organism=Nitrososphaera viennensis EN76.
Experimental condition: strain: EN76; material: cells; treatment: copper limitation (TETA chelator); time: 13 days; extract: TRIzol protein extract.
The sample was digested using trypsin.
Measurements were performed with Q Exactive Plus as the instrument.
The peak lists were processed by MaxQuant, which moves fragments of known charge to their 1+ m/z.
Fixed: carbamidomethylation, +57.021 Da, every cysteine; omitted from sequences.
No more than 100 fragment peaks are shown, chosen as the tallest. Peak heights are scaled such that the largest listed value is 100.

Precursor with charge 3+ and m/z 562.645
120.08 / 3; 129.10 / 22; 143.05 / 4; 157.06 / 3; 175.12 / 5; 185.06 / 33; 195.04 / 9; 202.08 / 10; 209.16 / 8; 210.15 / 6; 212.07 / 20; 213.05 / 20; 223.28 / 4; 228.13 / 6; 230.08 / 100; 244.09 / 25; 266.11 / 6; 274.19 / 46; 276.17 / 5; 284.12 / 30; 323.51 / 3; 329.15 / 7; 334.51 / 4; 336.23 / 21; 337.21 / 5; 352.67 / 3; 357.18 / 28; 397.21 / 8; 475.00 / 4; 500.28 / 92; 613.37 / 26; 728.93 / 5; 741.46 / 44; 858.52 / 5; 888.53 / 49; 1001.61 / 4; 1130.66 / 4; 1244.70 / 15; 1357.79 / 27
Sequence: DNVLNELFKIPEVR (confident, 99%)
Mods: none
Calculated mass: 1684.9148 Da
Explained intensity: 75%
Bond coverage: 11 of 13
Organism: Nitrososphaera viennensis
Measured neutral mass: 1684.913 Da
Order not fixed by the main ion series: D1-N2, P11-E12
Peaks accounted for: 120.08 is immonium F, 175.12 is y1, 202.08 is a2, 212.07 is b2-H2O, 213.05 is b2-NH3, 228.13 is LN internal, 230.08 is b2, 244.09 is NE internal, 274.19 is y2, 276.17 is FK internal, 329.15 is b3, 357.18 is LNE internal, 500.28 is y4, 613.37 is y5, 728.93 is y12++, 741.46 is y6, 888.53 is y7, 1001.61 is y8, 1130.66 is y9, 1244.70 is y10, 1357.79 is y11